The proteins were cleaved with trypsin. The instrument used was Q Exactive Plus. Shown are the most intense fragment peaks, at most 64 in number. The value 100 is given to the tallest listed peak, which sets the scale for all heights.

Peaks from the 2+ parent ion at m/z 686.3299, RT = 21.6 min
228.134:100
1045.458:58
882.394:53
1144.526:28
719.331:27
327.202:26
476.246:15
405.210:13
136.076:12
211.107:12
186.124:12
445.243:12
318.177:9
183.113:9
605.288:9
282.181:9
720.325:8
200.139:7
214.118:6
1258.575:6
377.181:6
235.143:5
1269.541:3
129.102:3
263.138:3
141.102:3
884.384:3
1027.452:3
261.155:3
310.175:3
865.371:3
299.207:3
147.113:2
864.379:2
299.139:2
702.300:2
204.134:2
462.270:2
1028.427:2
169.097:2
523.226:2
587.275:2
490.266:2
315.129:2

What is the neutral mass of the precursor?
(m/z − 1.00728) × 2 = 1370.645 Da.

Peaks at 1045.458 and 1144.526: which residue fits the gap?
Observed difference: 99.068. Matching residue: valine (V). Residue mass: 99.068.

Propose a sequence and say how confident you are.
- INVYYNEASGGGK (prob. 0.99)

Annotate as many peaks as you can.
y1-H2O 129.102
imm(Y) 136.076
y1 147.113
y2-H2O 186.124
a2 200.139
y2 204.134
b2-NH3 211.107
int NV 214.118
b2 228.134
int VY-CO 235.143
y3 261.155
int VY 263.138
a3 299.207
b3-NH3 310.175
int NEA 315.129
y4 318.177
b3 327.202
int NVY 377.181
y5 405.210
a4 462.270
y6 476.246
b4 490.266
y7-H2O 587.275
y7 605.288
y8-NH3 702.300
y8 719.331
y9-H2O 864.379
y9-NH3 865.371
y9 882.394
y10-H2O 1027.452
y10-NH3 1028.427
y10 1045.458
y11 1144.526
y12 1258.575